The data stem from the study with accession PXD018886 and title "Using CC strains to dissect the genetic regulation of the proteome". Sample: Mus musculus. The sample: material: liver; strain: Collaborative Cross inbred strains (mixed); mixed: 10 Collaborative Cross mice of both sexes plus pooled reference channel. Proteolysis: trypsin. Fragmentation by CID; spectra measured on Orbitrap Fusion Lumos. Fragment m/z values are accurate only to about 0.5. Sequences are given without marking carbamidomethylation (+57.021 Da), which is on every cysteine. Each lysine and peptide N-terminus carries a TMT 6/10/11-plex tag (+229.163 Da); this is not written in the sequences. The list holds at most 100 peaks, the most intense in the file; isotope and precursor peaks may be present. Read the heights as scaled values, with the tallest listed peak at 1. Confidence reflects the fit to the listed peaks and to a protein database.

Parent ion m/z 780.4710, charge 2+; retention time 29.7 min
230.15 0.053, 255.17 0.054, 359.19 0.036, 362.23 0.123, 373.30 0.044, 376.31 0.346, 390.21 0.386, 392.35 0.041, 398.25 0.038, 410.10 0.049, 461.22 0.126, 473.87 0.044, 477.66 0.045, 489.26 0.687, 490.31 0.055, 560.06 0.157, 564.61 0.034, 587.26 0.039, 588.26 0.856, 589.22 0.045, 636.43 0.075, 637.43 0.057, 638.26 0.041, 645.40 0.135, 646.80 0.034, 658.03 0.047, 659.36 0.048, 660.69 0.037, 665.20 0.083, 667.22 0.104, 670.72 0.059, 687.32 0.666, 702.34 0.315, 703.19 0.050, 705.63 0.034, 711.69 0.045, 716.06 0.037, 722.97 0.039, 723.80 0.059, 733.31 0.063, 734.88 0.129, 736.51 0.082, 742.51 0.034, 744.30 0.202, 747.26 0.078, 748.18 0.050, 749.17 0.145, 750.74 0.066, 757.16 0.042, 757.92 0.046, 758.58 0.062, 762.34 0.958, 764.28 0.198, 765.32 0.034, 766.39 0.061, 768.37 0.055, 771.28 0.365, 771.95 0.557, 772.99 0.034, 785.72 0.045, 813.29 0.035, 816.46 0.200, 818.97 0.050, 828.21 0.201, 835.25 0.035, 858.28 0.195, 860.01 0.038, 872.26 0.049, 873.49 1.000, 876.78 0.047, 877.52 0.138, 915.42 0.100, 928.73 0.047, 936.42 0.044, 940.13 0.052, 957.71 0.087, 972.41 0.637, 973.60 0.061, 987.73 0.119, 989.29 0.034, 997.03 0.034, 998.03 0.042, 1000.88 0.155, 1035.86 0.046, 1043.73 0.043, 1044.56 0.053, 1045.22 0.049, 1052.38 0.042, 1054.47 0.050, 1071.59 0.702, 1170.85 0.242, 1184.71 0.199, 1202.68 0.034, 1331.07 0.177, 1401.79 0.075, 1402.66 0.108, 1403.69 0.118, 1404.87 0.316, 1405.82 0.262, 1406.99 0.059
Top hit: CVVVGNGGVLK [0.99]
PTMs: only the fixed ones; Monoisotopic mass: 1558.9271 Da; Intensity explained: 54%; Backbone bonds with an ion: 7 of 10; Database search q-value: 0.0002; From protein: Type 2 lactosamine alpha-2,3-sialyltransferase (St3gal6, Q8VIB3); Residues: 118-128; Protein's organism: Mus musculus
What each peak is:
mz,ion
376.31,y_1 +K
645.40,y_4 +GVL
702.34,y_5 +G
816.46,y_6 +N
873.49,y_7 +G
1071.59,y_9 +VV
1170.85,y_10 +V
390.21,b_1 +C
687.32,b_4 +VVV
744.30,b_5 +G
858.28,b_6 +N
915.42,b_7 +G
1184.71,b_10 +GVL
359.19,y_1-NH3
362.23,a_1
461.22,a_2
560.06,a_3
659.36,a_4
489.26,y_2 or b_2
588.26,y_3 or b_3
972.41,y_8 or b_8
771.28,precursor-H2O^2+
703.19,y_5 M+1